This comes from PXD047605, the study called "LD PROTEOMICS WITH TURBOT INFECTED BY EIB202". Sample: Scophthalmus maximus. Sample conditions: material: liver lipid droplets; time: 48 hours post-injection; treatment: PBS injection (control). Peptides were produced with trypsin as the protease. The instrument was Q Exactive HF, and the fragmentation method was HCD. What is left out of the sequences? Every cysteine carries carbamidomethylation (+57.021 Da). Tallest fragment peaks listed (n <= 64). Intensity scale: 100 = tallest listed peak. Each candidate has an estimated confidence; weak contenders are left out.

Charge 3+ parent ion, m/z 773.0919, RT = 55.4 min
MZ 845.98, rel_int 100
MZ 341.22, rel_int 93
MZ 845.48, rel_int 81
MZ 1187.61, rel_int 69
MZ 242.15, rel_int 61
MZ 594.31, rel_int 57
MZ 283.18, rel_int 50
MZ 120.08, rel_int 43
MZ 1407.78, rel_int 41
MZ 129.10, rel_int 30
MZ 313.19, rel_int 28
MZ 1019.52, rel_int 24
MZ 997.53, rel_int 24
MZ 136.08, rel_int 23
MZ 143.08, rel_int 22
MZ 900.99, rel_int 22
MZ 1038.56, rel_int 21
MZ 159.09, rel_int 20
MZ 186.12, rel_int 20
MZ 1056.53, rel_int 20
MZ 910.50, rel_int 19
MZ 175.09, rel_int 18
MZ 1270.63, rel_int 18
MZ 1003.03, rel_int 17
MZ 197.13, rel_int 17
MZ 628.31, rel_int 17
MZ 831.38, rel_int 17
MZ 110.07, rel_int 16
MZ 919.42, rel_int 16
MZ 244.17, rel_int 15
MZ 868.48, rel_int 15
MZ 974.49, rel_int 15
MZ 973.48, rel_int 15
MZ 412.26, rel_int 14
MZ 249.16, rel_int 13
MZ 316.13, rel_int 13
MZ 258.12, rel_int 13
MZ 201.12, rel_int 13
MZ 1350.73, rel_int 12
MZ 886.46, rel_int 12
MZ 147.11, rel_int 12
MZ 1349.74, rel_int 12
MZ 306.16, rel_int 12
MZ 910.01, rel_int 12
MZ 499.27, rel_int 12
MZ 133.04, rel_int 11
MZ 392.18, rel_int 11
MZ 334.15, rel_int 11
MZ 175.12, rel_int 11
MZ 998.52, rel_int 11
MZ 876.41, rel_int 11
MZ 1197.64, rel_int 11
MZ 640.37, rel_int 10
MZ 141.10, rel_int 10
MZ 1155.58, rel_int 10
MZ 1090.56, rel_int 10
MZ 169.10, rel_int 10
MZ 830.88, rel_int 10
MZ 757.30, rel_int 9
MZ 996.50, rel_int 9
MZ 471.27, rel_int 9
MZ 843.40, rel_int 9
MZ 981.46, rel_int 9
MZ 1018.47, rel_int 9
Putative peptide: AAVAWEPGKPLSIEEVEVAPPK - probable
Calculated mass: 2316.2365 Da
Share of listed intensity explained: 54%
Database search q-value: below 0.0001
Residues the ladder does not order: P7-K9, P10-L11, S12-I13, E15-V16, E17-V18
Identified fragments: y(16) 2+ isotope (845.98), y(3) (341.22), y(16) 2+ (845.48), b(3) (242.15), internal-PGK (283.18), y(13) (1407.78), y(1)-H2O (129.10), b(4) (313.19), y(9) (997.53), b(2) (143.08), y(17)-H2O 2+ (900.99), y(19) 2+ (1038.56), imm. W (159.09), y(17) 2+ isotope (910.50), y(18) 2+ (1003.03), b(6) (628.31), y(2) (244.17), y(8) (868.48), y(4) (412.26), y(1) (147.11), y(17) 2+ (910.01), b(5) (499.27), y(11) (1197.64), y(6) (640.37), a(5) (471.27)